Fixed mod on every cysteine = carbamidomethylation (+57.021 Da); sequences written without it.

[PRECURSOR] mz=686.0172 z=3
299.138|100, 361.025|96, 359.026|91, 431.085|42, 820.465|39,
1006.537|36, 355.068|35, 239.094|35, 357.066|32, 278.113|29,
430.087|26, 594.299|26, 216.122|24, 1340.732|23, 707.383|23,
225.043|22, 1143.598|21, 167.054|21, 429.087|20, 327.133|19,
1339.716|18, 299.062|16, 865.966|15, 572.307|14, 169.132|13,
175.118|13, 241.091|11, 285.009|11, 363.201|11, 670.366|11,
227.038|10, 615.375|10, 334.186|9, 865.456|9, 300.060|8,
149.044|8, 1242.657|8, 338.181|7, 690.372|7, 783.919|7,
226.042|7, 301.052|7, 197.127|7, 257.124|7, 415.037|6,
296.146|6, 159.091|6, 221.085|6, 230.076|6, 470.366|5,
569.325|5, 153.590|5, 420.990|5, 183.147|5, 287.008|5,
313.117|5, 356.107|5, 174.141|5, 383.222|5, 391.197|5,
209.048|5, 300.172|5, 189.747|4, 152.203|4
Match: YYYGGLPVHWLLGAQYR
Conf.: 99%
PTMs: none | Molecular formula: C101H138N24O23 | Mass error: -3.4 ppm | Intensity explained: 37% | Bond coverage: 11 of 16 | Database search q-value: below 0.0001 | Observed mass: 2055.030 Da
Ion assignments:
mz,ion
175.12,y1 +R
338.18,y2 +Y
594.30,y5 +GAQ
707.38,y6 +L
820.47,y7 +L
1006.54,y8 +W
1143.60,y9 +H
572.31,y9^2
1242.66,y10 +V
1339.72,y11 +P
670.37,y11^2
783.92,y14^2 +GGL
865.46,y15^2 +Y
327.13,b2 +YY
299.14,a2
257.12,internal GAQ
278.11,internal YGG
334.19,internal PVH
391.20,internal YGGL
159.09,W immonium

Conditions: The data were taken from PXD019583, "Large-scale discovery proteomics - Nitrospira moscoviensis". Source species: Nitrospira moscoviensis. Sample details: run type: fraction series; strain: M-1; genome: NZ_CP011801.1; material: cells; medium: NOB mineral salts medium with nitrite; setting: membrane bioreactor, steady state; extract: soluble protein fraction, high pH reversed-phase fractionated; fraction: high pH fraction 8. Cleaved with trypsin. Mass spectrometer: Q Exactive.